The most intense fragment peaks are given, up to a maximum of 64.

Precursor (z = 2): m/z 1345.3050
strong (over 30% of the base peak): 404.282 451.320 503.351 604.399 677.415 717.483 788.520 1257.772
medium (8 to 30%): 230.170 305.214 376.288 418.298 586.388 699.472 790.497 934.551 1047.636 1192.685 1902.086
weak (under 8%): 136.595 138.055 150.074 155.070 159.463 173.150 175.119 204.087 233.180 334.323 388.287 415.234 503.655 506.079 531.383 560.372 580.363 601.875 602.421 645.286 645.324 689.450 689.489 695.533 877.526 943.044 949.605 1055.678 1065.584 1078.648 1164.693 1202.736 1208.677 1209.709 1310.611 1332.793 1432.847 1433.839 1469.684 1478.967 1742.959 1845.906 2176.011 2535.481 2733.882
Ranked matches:
  [+304.2071]-VVTIAPGLFETPLLGSLPEK[+304.2071] (prob. 0.99)
Modified residues: a TMTpro tag on the N-terminus and a TMTpro tag on K20; Elemental formula: C114[13C]14H211N23[15N]4O34; Calculated mass: 2688.5963 Da; Precursor error: -0.3 ppm
Ions assigned: 677.415 = y3, 788.520 = b5, 404.282 = b1, 604.399 = b3, 717.483 = b4, 503.351 = b2, 451.320 = y1, 1257.772 = y9, 934.551 = y6, 699.472 = b4-H2O, 1902.086 = y15, 790.497 = y4, 305.214 = tag ion, 586.388 = b3-H2O, 376.288 = a1, 1047.636 = y7, 689.489 = a4, 877.526 = y5, 645.324 = internal-PGLFET, 1433.839 = b11 13C, 580.363 = y2, 1202.736 = b9, 415.234 = internal-PGLF, 943.044 = y15-NH3++, 1055.678 = b8, 1432.847 = b11

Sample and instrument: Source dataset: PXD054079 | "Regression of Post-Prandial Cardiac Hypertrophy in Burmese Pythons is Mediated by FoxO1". This one is from Python bivittatus. Recorded for this sample: material: heart ventricle tissue; mixed: pooled feeding timepoints (TMT multiplex). Digest: trypsin. Which instrument? Q Exactive HF-X. The peak lists were processed by MaxQuant, which moves fragments of known charge to their 1+ m/z.